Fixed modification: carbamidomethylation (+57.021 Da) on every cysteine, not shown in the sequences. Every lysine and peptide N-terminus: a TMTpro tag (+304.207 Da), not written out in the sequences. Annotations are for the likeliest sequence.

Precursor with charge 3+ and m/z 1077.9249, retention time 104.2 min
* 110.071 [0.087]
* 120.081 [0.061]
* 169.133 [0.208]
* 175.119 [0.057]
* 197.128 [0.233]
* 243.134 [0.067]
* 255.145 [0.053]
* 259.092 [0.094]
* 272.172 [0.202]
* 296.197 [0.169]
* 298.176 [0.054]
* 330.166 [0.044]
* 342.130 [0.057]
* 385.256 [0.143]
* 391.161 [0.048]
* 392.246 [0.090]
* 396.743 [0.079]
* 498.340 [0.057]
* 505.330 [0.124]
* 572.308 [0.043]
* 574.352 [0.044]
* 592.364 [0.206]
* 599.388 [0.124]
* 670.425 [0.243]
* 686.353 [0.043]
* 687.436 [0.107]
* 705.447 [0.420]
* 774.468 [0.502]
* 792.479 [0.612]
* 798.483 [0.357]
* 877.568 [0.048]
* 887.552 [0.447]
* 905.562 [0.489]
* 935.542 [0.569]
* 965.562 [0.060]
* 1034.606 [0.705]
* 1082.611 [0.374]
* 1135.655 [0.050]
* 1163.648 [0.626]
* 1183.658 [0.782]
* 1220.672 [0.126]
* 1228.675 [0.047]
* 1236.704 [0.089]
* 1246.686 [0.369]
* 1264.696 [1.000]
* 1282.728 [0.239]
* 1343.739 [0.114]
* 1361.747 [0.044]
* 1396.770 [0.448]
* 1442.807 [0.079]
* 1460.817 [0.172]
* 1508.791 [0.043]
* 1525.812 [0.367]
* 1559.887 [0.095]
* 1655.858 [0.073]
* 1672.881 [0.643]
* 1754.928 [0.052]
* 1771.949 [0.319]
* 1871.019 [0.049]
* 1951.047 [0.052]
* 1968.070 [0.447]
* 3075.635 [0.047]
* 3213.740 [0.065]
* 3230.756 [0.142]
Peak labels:
y1	175.12
y2	272.17
y3	385.26
y4	498.34
y5	599.39
y6	670.43
y7	798.48
y8	935.54
y9	1082.61
y10	1183.66
y11	1282.73
y12	1396.77
y13	1525.81
y14	1672.88
y15	1771.95
y16	1871.02
y17	1968.07
b1	392.25
b2	505.33
b3	592.36
b4	705.45
b5	792.48
b6	905.56
b7	1034.61
b8	1163.65
b9	1264.70
b10	1361.75
b11	1460.82
b12	1559.89
y2-NH3	255.15
y13-NH3	1508.79
y14-NH3	1655.86
y15-NH3	1754.93
y17-NH3	1951.05
b3-H2O	574.35
b4-H2O	687.44
b5-H2O	774.47
b6-H2O	887.55
b9-H2O	1246.69
b10-H2O	1343.74
b11-H2O	1442.81
a6	877.57
a8	1135.66
a9	1236.70
internal-PV-CO	169.13
internal-PV	197.13
internal-LE	243.13
internal-EE	259.09
internal-PVV	296.20
internal-TPV	298.18
internal-SLE	330.17
internal-FEN	391.16
internal-PVVFE	572.31
internal-PVVFEN	686.35
H immonium	110.07
F immonium	120.08
Assignment: SLSLSLEETPVVFENVTFHQATILPR
How sure: 0.99
Elemental formula: C141[13C]7H236N34[15N]2O44 | Mass error: +0.5 ppm | Intensity explained: 96% | Source protein: Fatty acid synthase (Fasn, P12785) | Neutral mass: 3230.753 Da | Order not fixed by the main ion series: none

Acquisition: The specimen is from Rattus norvegicus. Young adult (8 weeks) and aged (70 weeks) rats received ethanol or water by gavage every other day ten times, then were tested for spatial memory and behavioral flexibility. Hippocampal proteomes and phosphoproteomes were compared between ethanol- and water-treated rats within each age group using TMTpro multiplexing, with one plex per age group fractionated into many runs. Conditions of this sample: material: hippocampus; time: young adult (8 weeks old at start); tmt mix: ethanol gavage and water gavage rats; fraction: 7. Protease used: trypsin. Analysis was carried out on Q Exactive HF.